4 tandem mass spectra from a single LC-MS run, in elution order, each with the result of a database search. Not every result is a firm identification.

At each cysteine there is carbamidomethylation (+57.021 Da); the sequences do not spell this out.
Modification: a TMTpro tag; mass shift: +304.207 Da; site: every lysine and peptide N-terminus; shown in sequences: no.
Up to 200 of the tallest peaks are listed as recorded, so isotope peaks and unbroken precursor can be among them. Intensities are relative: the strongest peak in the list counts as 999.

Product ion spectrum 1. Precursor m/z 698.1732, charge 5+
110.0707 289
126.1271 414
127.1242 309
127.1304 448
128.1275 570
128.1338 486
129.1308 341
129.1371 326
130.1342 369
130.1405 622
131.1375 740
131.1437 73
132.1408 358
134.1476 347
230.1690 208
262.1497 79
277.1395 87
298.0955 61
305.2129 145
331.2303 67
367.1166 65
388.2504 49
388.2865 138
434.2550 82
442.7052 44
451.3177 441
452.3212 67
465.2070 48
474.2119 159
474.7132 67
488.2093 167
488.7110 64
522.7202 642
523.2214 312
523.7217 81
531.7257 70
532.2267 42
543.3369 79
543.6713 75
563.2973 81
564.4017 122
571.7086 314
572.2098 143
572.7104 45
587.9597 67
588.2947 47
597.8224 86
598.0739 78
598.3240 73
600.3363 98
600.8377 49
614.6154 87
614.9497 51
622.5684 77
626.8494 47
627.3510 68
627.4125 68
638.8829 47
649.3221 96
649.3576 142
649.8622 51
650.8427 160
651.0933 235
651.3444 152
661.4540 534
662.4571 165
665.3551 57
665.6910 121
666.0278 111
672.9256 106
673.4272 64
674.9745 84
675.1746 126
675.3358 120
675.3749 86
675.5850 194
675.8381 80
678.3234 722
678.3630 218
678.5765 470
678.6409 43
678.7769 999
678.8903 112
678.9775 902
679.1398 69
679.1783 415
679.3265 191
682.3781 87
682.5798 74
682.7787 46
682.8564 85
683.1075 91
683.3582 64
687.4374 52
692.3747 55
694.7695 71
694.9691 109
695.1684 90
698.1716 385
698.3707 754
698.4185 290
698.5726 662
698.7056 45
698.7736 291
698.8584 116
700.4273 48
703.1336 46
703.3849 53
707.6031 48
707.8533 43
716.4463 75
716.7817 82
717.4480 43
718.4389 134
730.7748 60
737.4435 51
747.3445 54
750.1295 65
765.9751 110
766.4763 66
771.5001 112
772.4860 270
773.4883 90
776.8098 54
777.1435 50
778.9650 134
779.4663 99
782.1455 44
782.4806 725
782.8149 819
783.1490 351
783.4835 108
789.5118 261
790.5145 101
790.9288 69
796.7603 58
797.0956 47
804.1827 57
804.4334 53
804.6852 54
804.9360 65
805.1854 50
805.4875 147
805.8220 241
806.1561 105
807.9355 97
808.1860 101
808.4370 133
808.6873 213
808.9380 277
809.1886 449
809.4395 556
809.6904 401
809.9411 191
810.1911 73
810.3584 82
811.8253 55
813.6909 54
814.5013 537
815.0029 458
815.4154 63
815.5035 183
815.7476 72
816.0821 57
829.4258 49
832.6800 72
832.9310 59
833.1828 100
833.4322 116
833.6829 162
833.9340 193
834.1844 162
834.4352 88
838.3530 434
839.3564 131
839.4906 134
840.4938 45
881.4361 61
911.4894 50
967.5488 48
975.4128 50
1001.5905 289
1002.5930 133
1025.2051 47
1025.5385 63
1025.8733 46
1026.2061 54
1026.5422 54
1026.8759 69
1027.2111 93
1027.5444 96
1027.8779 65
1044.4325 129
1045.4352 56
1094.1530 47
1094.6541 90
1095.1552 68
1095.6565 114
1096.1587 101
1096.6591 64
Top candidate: EEDCHS[Phospho]PTSKPPKPDQPLK (prob. 0.98)
Modifications: phosphorylation on S6
Cleavages seen: 16 of 18
What each peak is: 678.7769: precursor-98^5 iso1; 678.9775: precursor-98^5 iso2; 782.8149: y13^3 iso1; 698.3707: precursor^5 iso1; 131.1375: tag reporter; 782.4806: y13^3; 678.3234: b3; 698.5726: precursor^5 iso2; 522.7202: b6-98^2; 130.1405: tag reporter; 128.1275: tag reporter; 814.5013: y9^2; 661.4540: y3; 128.1338: tag reporter; 678.5765: precursor-98^5; 815.0029: y9^2 iso1; 127.1304: tag reporter; 451.3177: y1; 838.3530: b4; 679.1783: precursor-98^5 iso3; 126.1271: tag reporter; 698.1716: precursor^5; 130.1342: tag reporter; 132.1408: tag reporter; 783.1490: y13^3 iso2; 134.1476: tag reporter; 129.1308: tag reporter; 129.1371: tag reporter; 571.7086: b6^2; 523.2214: b6-98^2 iso1; 127.1242: tag reporter; 698.7736: precursor^5 iso3; 110.0707: imm(H); 1001.5905: y6; 772.4860: y4-17; 789.5118: y4; 815.5035: y9^2 iso2; 488.2093: b5^2; 662.4571: y3 iso1; 305.2129: whole tag; 572.2098: b6^2 iso1; 718.4389: internal PTSK; 839.4906: internal PPKPD; 1002.5930: y6 iso1; 839.3564: b4 iso1; 1044.4325: b6-98; 564.4017: y2; 771.5001: y4-18; 765.9751: y8^2; 694.9691: precursor-17^5 iso1; 783.4835: y13^3 iso3; 790.5145: y4 iso1; 695.1684: precursor-17^5 iso2; 773.4883: y4-17 iso1; 810.3584: a4; 716.7817: y11^3 iso1; 434.2550: b1; 563.2973: b2; 523.7217: b6-98^2 iso2; 543.3369: y9^3; 716.4463: y11^3; 543.6713: y9^3 iso1; 131.1437: tag reporter; 694.7695: precursor-17^5; 627.4125: internal KPP; 331.2303: y3^2; 452.3212: y1 iso1; 766.4763: y8^2 iso1; 750.1295: y12^3; 488.7110: b5^2 iso1; 298.0955: internal CH; 881.4361: b10-98^2; 1045.4352: b6-98 iso1; 687.4374: y10^3; 975.4128: b5; 829.4258: b13^3; 967.5488: internal PPKPDQ; 840.4938: internal PPKPD iso1; 572.7104: b6^2 iso2

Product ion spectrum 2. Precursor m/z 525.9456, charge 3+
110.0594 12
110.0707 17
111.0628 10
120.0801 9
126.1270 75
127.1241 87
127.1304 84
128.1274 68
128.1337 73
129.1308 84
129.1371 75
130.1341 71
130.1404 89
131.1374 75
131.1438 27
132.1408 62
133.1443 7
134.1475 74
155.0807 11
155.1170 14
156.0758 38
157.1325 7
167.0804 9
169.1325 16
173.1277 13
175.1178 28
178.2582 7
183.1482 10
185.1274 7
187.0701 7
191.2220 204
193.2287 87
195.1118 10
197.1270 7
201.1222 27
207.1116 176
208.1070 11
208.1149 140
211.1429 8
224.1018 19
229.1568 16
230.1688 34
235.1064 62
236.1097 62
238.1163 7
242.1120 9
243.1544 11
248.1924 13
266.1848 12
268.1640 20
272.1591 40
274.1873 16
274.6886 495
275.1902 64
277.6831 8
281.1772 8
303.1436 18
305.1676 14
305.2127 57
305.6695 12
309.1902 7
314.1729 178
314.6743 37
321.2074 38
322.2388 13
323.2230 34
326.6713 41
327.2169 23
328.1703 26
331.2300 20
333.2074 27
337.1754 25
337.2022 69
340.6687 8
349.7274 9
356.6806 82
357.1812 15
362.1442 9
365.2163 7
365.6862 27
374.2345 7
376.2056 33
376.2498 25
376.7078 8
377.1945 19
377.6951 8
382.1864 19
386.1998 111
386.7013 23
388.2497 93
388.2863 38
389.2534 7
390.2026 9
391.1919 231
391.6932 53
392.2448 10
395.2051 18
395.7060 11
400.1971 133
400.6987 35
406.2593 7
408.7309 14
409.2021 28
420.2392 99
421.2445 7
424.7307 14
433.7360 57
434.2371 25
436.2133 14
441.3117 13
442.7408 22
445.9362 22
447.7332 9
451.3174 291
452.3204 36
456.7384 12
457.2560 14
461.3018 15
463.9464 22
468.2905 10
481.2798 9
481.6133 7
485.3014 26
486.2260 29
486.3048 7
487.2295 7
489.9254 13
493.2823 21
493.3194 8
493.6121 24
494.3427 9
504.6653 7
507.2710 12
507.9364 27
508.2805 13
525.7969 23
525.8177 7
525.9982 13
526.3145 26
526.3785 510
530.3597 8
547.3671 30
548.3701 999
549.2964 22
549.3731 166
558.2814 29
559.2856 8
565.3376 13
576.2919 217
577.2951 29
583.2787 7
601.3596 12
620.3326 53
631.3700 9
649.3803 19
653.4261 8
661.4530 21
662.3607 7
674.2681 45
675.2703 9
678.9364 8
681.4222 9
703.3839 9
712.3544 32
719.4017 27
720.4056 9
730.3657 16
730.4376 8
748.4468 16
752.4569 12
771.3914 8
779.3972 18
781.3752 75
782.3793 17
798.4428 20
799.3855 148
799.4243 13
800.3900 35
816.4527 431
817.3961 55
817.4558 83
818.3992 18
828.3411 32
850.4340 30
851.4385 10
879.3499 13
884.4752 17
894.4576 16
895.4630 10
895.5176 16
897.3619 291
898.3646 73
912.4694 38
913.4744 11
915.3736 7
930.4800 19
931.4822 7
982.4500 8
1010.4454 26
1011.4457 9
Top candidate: DSS[Phospho]PGSLPK (prob. 0.98)
Modifications: phosphorylation on S3
Cleavages seen: 7 of 8
What each peak is: 548.3701: y2; 274.6886: y2^2; 451.3174: y1; 897.3619: b6-18; 576.2919: b3-98; 549.3731: y2 iso1; 386.1998: y8^3; 420.2392: b1; 130.1404: tag reporter; 127.1241: tag reporter; 127.1304: tag reporter; 129.1308: tag reporter; 131.1374: tag reporter; 126.1270: tag reporter; 129.1371: tag reporter; 134.1475: tag reporter; 128.1337: tag reporter; 898.3646: b6-18 iso1; 130.1341: tag reporter; 128.1274: tag reporter; 275.1902: y2^2 iso1; 132.1408: tag reporter; 305.2127: whole tag; 817.3961: b6-98; 674.2681: b3; 452.3204: y1 iso1; 828.3411: b5; 577.2951: b3-98 iso1; 131.1438: tag reporter; 201.1222: internal SL; 1010.4454: b7-18; 493.6121: precursor-98^3 iso1; 661.4530: y3; 493.2823: precursor-98^3; 331.2300: y3^2; 224.1018: internal PGS-18; 930.4800: b7-98; 818.3992: b6-98 iso1; 730.3657: b5-98; 173.1277: internal SL-28; 507.2710: b2; 155.0807: internal PG; 392.2448: a1; 183.1482: internal LP-28; 242.1120: internal PGS; 1011.4457: b7-18 iso1; 675.2703: b3 iso1; 530.3597: y2-18; 211.1429: internal LP; 421.2445: b1 iso1; 931.4822: b7-98 iso1; 915.3736: b6; 133.1443: tag reporter

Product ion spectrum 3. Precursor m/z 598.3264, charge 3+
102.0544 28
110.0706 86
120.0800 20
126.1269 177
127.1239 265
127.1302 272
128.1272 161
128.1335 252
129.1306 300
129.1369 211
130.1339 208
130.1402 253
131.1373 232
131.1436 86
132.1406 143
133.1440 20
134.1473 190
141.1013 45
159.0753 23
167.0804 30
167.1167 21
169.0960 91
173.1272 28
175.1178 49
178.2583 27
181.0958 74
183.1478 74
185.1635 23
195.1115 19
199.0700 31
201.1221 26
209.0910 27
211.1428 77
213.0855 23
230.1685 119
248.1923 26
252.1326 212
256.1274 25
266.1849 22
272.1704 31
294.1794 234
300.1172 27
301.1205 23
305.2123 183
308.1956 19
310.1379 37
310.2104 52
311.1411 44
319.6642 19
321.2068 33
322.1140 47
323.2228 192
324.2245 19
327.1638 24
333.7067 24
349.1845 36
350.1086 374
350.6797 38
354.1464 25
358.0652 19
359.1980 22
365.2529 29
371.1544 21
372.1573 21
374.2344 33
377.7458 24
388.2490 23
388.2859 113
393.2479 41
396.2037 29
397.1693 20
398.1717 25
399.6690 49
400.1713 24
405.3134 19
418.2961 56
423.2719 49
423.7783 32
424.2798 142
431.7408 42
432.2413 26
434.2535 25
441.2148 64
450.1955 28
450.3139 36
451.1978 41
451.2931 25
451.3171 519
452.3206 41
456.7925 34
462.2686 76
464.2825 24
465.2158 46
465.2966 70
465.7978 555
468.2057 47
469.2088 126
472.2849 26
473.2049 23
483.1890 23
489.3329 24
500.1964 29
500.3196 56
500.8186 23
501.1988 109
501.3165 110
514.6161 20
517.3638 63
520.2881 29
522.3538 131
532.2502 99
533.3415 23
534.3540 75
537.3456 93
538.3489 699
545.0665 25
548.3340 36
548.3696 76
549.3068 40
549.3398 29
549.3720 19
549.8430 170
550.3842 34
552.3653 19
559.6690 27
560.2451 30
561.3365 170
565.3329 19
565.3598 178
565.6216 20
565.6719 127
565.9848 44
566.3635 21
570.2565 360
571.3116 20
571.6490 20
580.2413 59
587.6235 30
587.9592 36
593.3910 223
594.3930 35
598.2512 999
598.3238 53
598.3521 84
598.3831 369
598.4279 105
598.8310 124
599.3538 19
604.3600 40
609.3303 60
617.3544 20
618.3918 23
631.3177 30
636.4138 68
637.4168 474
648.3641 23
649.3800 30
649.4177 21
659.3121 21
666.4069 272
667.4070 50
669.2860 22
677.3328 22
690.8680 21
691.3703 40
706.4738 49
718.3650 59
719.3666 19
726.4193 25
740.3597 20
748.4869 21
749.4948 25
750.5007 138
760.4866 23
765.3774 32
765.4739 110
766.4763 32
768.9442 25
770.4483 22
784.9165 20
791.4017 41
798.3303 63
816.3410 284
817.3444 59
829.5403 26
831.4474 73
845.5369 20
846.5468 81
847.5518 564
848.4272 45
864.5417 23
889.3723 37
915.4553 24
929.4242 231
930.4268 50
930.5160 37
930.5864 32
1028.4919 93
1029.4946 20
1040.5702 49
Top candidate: TGGS[Phospho]EIVVTNK (prob. 0.60); or T[Phospho]GGSEIVVTNK (prob. 0.35)
Positional isomers that this scan does not fully resolve.
What each peak is (top candidate): 451.3171: y1; 129.1306: tag reporter; 816.3410: b5; 666.4069: y3; 127.1302: tag reporter; 127.1239: tag reporter; 130.1402: tag reporter; 128.1335: tag reporter; 131.1373: tag reporter; 929.4242: b6; 129.1369: tag reporter; 130.1339: tag reporter; 134.1473: tag reporter; 305.2123: whole tag; 565.3598: y2; 126.1269: tag reporter; 128.1272: tag reporter; 132.1406: tag reporter; 765.4739: y4; 1028.4919: b7; 131.1436: tag reporter; 831.4474: b6-98; 798.3303: b5-18; 817.3444: b5 iso1; 718.3650: b5-98; 598.3238: precursor^3; 667.4070: y3 iso1; 930.4268: b6 iso1; 452.3206: y1 iso1; 930.5160: b7-98; 548.3340: y2-17; 374.2344: y4-18^2; 766.4763: y4 iso1; 649.3800: y3-17; 102.0544: imm(E); 333.7067: y3^2; 864.5417: y5; 669.2860: b4-18; 1029.4946: b7 iso1; 133.1440: tag reporter; 719.3666: b5-98 iso1

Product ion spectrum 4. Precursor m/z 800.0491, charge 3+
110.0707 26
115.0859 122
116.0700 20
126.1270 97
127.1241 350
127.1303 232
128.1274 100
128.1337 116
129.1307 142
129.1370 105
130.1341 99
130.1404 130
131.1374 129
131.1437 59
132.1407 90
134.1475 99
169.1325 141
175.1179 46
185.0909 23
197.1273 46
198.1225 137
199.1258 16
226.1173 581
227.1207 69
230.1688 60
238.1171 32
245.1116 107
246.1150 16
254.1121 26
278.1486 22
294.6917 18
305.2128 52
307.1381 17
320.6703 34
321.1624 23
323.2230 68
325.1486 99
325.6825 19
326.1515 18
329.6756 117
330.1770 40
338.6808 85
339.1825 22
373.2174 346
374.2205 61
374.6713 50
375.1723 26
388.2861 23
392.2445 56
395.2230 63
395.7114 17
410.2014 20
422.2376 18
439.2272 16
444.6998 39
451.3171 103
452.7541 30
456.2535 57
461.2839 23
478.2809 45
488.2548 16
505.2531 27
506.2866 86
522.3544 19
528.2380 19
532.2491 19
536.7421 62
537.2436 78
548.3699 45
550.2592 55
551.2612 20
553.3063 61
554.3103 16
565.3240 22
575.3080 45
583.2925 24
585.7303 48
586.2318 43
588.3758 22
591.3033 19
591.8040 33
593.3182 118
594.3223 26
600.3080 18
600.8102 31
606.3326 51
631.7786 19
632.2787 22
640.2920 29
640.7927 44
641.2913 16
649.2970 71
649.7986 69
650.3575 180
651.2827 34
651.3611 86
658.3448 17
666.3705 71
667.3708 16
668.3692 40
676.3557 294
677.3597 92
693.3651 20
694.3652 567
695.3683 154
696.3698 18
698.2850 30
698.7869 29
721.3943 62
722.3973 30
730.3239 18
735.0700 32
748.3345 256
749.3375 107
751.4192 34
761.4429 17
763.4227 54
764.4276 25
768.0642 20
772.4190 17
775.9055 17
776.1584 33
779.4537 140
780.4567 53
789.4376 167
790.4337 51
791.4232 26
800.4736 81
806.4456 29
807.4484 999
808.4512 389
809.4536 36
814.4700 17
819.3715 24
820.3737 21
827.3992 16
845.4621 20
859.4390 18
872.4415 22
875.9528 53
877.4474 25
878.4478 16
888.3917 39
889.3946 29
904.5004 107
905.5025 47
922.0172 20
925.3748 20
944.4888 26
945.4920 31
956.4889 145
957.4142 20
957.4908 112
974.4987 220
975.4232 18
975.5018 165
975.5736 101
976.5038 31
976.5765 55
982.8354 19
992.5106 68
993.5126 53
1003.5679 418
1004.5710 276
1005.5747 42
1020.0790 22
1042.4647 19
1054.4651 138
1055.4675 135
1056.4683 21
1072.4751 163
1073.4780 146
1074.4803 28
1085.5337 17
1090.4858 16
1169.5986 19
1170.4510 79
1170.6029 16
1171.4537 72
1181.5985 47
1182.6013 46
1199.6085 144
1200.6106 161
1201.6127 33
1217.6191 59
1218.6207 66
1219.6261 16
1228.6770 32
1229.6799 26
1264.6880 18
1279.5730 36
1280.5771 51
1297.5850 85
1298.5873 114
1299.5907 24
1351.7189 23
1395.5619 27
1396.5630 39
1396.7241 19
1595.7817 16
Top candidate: SNSTLPVPQPSS[Phospho]APPT[Phospho]PTR (prob. 0.90); or SNSTLPVPQPS[Phospho]SAPPT[Phospho]PTR (prob. 0.05)
Positional isomers that this scan does not fully resolve.
Modifications: phosphorylation on S12 and phosphorylation on T16
Cleavages seen: 13 of 18
What each peak is (top candidate): 807.4484: b5; 226.1173: internal PQ; 694.3652: b4; 1003.5679: b7; 808.4512: b5 iso1; 127.1241: tag reporter; 373.2174: y3; 676.3557: b4-18; 1004.5710: b7 iso1; 748.3345: y6; 127.1303: tag reporter; 650.3575: y6-98; 789.4376: b5-18; 1072.4751: y10-98; 695.3683: b4 iso1; 1073.4780: y10-98 iso1; 129.1307: tag reporter; 169.1325: internal PV-28; 779.4537: a5; 198.1225: internal PQ-28; 130.1404: tag reporter; 131.1374: tag reporter; 593.3182: b3; 128.1337: tag reporter; 1298.5873: y12-98 iso1; 904.5004: b6; 749.3375: y6 iso1; 129.1370: tag reporter; 975.5736: a7; 128.1274: tag reporter; 134.1475: tag reporter; 130.1341: tag reporter; 126.1270: tag reporter; 677.3597: b4-18 iso1; 132.1407: tag reporter; 651.3611: y6-98 iso1; 506.2866: b2; 1297.5850: y12-98; 1170.4510: y10; 537.2436: y10-98^2 iso1; 1171.4537: y10 iso1; 666.3705: a4; 649.2970: y12-98^2; 227.1207: internal PQ iso1; 649.7986: y12-98^2 iso1; 721.3943: y7-98; 536.7421: y10-98^2; 553.3063: y5-98; 374.2205: y3 iso1; 131.1437: tag reporter; 456.2535: y4-98; 392.2445: b1; 976.5765: a7 iso1; 780.4567: a5 iso1; 305.2128: whole tag; 790.4337: b5-18 iso1; 374.6713: y6^2; 585.7303: y10^2; 905.5025: b6 iso1; 175.1179: y1; 197.1273: internal PV; 575.3080: b3-18; 586.2318: y10^2 iso1; 1005.5747: b7 iso2; 888.3917: y8-98; 444.6998: y8-98^2; 1396.5630: y12 iso1; 809.4536: b5 iso2; 651.2827: y5; 1228.6770: b9; 698.2850: y12^2; 722.3973: y7-98 iso1; 698.7869: y12^2 iso1; 889.3946: y8-98 iso1; 1074.4803: y10-98 iso2; 1395.5619: y12; 375.1723: y6^2 iso1; 1229.6799: b9 iso1; 594.3223: b3 iso1; 819.3715: y7; 1299.5907: y12-98 iso2; 185.0909: internal PS; 565.3240: a3; 820.3737: y7 iso1; 410.2014: internal PQPS; 325.6825: y6-98^2; 730.3239: y6-18; 422.2376: internal PVPQ; 975.4232: y9-98; 696.3698: b4 iso2; 667.3708: a4 iso1; 554.3103: y5-98 iso1; 199.1258: internal PQ-28 iso1

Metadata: Phosphoproteomics runs (pSer/pThr/pTyr) of TMT-labelled multiplexed samples, acquired in several TMT batches, each fractionated before LC-MS. Conditions of this sample: fraction: 6. The protease here was trypsin. Ions fragmented via HCD.